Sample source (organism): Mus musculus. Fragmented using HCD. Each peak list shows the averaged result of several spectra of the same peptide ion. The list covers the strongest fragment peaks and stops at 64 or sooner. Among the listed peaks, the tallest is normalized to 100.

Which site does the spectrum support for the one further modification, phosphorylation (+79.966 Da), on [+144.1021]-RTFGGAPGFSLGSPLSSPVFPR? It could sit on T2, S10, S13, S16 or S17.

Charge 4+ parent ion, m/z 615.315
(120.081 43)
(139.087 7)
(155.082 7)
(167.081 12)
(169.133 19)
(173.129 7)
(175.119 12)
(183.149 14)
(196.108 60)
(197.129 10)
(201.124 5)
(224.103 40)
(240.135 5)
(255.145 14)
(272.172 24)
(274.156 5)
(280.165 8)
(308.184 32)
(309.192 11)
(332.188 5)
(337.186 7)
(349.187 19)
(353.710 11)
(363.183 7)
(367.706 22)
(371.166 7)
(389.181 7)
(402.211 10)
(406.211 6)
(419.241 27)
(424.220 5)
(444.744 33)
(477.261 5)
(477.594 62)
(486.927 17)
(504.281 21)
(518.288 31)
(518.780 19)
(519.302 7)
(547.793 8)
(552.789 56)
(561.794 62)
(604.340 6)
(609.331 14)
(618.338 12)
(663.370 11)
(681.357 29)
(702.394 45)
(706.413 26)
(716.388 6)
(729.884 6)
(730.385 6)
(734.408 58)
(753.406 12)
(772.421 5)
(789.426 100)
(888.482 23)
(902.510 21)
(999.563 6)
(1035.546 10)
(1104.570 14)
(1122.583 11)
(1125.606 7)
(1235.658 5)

With the modification on S13 there is a fit to b10²⁺ at 561.794, b11²⁺ at 618.338 and b10 at 1122.583; with it on S10 there is not. A modification at S13 accounts for y7 at 789.426, y8 at 902.510 and y9 at 999.563, whereas one at S16 does not. It is S13, and not S17, that fits y6 at 702.394, y7 at 789.426 and y8 at 902.510. The site is S13, that is, [+144.1021]-RTFGGAPGFSLGS[+79.9663]PLSSPVFPR.

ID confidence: 98%
Peaks accounted for:
- Imm-F, 120.081
- int(PG), 155.082
- int(PV-CO), 169.133
- int(SL-CO), 173.129
- y1, 175.119
- int(PV), 197.129
- int(SL), 201.124
- y2-NH3, 255.145
- y2, 272.172
- y5²⁺, 308.184
- b5²⁺, 332.188
- b6²⁺, 367.706
- int(PGFS), 389.181
- y3-NH3, 402.211
- y3, 419.241
- b8²⁺, 444.744
- b10-H2O²⁺, 552.789
- b10²⁺, 561.794
- b11-H2O²⁺, 609.331
- b11²⁺, 618.338
- b5, 663.370
- b13-H3PO4²⁺, 681.357
- y6, 702.394
- a6, 706.413
- b14-H3PO4²⁺, 729.884
- b14-H3PO4²⁺ M+1, 730.385
- b6, 734.408
- y7, 789.426
- b8, 888.482
- y8, 902.510
- y9, 999.563
- b9, 1035.546
- b10-H2O, 1104.570
- b10, 1122.583
- y11-H3PO4, 1125.606
- b11, 1235.658